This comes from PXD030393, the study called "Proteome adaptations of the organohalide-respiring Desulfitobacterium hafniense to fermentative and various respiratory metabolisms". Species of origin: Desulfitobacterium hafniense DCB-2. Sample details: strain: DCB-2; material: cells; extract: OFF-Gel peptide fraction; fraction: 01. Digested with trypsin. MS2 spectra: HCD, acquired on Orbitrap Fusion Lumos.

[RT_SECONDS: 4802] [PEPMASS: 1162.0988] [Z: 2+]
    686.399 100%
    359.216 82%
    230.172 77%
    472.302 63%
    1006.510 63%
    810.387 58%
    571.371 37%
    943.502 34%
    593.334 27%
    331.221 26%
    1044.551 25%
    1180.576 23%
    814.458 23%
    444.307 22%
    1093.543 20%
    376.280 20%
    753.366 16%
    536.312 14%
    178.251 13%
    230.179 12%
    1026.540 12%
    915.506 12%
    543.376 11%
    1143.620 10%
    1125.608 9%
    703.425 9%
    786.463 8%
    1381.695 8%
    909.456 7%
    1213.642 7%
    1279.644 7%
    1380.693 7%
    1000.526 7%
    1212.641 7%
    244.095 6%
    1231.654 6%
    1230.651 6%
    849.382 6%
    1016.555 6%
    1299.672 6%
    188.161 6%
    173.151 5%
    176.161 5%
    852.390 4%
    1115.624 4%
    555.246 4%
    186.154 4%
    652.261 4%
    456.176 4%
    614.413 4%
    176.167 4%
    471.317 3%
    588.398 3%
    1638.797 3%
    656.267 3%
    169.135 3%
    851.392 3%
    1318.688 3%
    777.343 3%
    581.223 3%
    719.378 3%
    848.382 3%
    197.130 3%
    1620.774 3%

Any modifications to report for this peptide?
Yes, it has a TMT 6/10/11-plex tag on the N-terminus, carbamidomethylation on C14, carbamidomethylation on C16 and a TMT 6/10/11-plex tag on K17.

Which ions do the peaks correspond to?
- y1, 376.280
- y2, 536.312
- y3, 593.334
- y4, 753.366
- y5, 810.387
- y6, 909.456
- y7, 1006.510
- y8, 1093.543
- y9, 1180.576
- y10, 1279.644
- y11, 1380.693
- b1, 359.216
- b2, 472.302
- b3, 571.371
- b4, 686.399
- b5, 814.458
- b6, 943.502
- b7, 1044.551
- b8, 1143.620
- b9, 1230.651
- y13-NH3, 1620.774
- b7-H2O, 1026.540
- b8-H2O, 1125.608
- b9-H2O, 1212.641
- b10-H2O, 1299.672
- a1, 331.221
- a2, 444.307
- a3, 543.376
- a5, 786.463
- a6, 915.506
- a7, 1016.555
- a8, 1115.624
- internal PV-CO, 169.135
- internal PV, 197.130
- internal DQ, 244.095
- whole tag, 230.172
- b9-H2O iso1, 1213.642
- b9 iso1, 1231.654
- y11 iso1, 1381.695

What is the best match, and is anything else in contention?
(tmt)-ELVDQETVSSPVGC(cam)GC(cam)K(tmt) (99%)